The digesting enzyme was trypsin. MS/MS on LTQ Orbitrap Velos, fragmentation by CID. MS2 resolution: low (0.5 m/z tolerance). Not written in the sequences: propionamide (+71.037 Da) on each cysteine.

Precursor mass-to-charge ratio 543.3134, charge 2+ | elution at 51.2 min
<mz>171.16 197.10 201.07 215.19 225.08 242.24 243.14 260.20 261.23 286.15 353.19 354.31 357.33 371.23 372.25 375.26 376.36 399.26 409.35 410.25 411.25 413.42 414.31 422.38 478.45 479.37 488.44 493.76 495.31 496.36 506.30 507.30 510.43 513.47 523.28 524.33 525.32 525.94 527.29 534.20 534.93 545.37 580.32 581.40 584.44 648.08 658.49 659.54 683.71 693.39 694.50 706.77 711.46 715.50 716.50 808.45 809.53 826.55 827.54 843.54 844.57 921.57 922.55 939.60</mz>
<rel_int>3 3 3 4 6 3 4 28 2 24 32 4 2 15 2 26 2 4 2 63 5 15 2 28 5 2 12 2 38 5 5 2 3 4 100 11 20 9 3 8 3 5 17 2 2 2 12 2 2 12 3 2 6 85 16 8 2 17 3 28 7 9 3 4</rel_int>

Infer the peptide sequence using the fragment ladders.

Charge 2+ and m/z 543.3134 put the neutral mass of the precursor at 1084.612 Da.

y fragments, read from the C-terminus, starting with one water and one proton (19.018):
y2 260.20: +241.18 = tentatively K/Q + L/I, order unknown
y3 375.26: +115.06 = D
y4 488.44: +113.18 = L/I
y5 545.37: +56.93 = G
y6 658.49: +113.12 = L/I
y7 715.50: +57.01 = G
y8 843.54: +128.04 = K/Q
Last y ion to whole peptide (MH+): 242.08 = tentatively E + L/I, or K/Q + N, order unknown

b series from the N-terminal end, starting value H+ (1.007):
b2 243.14: +242.13 = tentatively E + L/I, or K/Q + N, order unknown
b3 371.23: +128.09 = K/Q
b? 711.46: +340.23 = residues not identified by this step
From the last b ion up to MH+ less water: 356.15 = residues not identified by this step

That gives [gap 242.13](K/Q)GLGLD[gap 241.18]; these steps do not settle the rest. L = Leu or Ile.

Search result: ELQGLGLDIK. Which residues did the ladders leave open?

242.13: EL, 242.127 by calculation
241.18: IK, 241.179 by calculation
Peptide mass: 1084.613 Da (calculated).

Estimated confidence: very strong, 99%
Annotation: 523.28 b_5-H2O; 715.50 y_7; 410.25 b_4-H2O; 353.19 b_3-H2O; 843.54 y_8; 260.20 y_2; 422.38 y_8++; 375.26 y_3; 580.32 b_6-H2O; 826.55 b_8 or y_8-NH3; 716.50 y_7 13C; 413.42 y_8-H2O++; 371.23 b_3; 693.39 b_7-H2O; 488.44 y_4; 658.49 y_6; 921.57 b_9-H2O; 808.45 b_8-H2O; 844.57 y_8 13C; 225.08 b_2-H2O; 711.46 b_7; 545.37 y_5; 243.14 b_2; 215.19 a_2; 242.24 y_2-H2O; 527.29 y_5-H2O; 659.54 y_6 13C; 376.36 y_3 13C; 372.25 b_3 13C